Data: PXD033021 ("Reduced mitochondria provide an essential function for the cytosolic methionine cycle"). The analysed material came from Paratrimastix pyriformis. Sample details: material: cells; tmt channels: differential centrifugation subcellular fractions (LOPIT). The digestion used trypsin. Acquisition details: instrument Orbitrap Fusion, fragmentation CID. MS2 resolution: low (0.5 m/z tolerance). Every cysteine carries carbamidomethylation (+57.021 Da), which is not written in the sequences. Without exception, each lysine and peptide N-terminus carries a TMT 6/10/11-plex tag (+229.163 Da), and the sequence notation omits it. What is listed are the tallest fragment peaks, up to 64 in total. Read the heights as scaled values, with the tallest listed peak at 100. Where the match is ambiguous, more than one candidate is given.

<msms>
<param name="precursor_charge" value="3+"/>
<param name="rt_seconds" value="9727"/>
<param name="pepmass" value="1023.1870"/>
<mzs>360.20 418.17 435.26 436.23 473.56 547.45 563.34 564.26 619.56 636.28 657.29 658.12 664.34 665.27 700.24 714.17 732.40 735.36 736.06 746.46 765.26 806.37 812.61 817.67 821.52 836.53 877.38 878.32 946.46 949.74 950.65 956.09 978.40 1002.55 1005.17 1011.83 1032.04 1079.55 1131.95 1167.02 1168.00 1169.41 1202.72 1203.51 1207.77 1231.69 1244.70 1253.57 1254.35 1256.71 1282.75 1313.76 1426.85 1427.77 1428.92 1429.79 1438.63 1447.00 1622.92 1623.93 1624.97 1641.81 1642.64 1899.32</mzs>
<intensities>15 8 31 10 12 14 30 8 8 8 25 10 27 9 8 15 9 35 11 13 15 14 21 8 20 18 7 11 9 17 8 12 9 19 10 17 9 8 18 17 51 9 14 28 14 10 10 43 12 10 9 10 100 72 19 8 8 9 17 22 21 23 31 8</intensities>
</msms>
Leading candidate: FGQLAAEM(+15.99)YGIPVYLYEAAATQPYR (0.99)
Elemental formula: C140[13C]4H212N31[15N]O40S
Mass error: +0.9 ppm
Intensity explained: 51%
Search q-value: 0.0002
From protein: Formimidoyltransferase-cyclodeaminase (PAPYR_10839, A0ABQ8U6W1)
Protein's organism: Paratrimastix pyriformis
Fragment annotation:
y3-NH3+	418.17
y3+	435.26
y3+ iso1	436.23
b8++	547.45
y4+	563.34
y4+ iso1	564.26
y5+	664.34
y5+ iso1	665.27
y6+	735.36
b5+	746.46
y7+	806.37
y14++	821.52
y8+	877.38
y15++	878.32
b7+	946.46
b18++	1131.95
b19++	1167.02
b20++	1202.72
y22++ or b21++	1253.57
b9+	1256.71
y11+	1282.75
b10+	1313.76
b11+	1426.85
b11+ iso1	1427.77
b13+	1622.92
y14+	1641.81